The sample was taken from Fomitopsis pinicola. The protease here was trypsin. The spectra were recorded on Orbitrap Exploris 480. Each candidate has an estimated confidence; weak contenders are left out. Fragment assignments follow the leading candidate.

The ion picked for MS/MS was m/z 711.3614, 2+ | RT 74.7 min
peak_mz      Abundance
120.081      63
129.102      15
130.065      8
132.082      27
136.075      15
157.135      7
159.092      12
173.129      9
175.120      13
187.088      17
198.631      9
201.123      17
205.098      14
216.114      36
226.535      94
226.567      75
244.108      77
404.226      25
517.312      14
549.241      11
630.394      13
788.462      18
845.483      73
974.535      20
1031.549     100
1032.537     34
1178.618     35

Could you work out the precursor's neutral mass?
Multiplying (m/z − 1.00728) by 2 gives a neutral mass of 1420.708 Da.

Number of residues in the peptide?
It has 14 residues.

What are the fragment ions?
120.081,imm. F
159.092,imm. W
175.120,y1
205.098,int. FG
216.114,a2
244.108,b2
404.226,y4
517.312,y5
630.394,y6
788.462,y8
845.483,y9
974.535,y10
1031.549,y11
1178.618,y12

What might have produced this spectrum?
GWFGEGGTLIGTAR
Certainty: 0.99

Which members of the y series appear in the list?
y1, y4, y5, y6, y8, y9, y10, y11 and y12.

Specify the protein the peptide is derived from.
ATP-dependent 6-phosphofructokinase (DAEQUDRAFT_722099, A0A165T6N5, Daedalea quercina), residues 103 to 116 (shared; other genes: 1).

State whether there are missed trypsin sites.
No missed sites.